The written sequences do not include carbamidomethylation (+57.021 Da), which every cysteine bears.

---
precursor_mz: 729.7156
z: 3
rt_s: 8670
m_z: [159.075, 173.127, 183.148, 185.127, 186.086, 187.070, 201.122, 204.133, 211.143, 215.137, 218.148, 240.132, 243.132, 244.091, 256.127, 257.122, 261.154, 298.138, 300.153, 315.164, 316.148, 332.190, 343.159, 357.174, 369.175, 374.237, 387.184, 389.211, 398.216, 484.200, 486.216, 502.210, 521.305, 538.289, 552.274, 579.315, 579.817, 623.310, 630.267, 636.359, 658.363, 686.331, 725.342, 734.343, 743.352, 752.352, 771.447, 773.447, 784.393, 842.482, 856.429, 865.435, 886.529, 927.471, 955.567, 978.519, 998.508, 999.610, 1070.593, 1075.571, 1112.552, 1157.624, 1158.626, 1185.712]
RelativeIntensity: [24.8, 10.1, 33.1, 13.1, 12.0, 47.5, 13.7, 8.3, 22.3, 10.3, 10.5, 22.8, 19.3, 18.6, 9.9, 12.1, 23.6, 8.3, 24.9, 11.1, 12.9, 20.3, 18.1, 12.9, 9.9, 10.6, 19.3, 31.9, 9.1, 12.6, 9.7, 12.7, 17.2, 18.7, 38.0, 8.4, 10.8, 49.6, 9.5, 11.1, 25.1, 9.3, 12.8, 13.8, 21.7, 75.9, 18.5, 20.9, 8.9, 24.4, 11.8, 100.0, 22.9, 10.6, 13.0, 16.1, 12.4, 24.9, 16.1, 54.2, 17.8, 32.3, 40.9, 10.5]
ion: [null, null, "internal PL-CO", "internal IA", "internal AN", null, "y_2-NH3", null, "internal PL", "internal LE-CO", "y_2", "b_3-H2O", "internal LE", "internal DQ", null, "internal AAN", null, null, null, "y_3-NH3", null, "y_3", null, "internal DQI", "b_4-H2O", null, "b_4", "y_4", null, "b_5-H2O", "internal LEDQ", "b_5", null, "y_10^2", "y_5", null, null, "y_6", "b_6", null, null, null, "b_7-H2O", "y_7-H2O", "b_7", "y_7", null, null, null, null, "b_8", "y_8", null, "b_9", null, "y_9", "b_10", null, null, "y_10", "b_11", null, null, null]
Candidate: GSLEDQIIAANPLLEAYGNAK
Chance of being right: 99%
Theoretical neutral mass: 2186.1219 Da
Precursor neutral mass: 2186.125 Da
Peptide ends: one end was not made by the enzyme
Order not fixed by the main ion series: G1-E4, A20-K21

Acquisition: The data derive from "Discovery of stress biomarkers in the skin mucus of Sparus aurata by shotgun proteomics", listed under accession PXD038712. The analysed material came from Sparus aurata. Recorded for this sample: material: skin mucus; treatment: hypoxia. The proteins underwent trypsin digestion. Spectrometer: Q Exactive.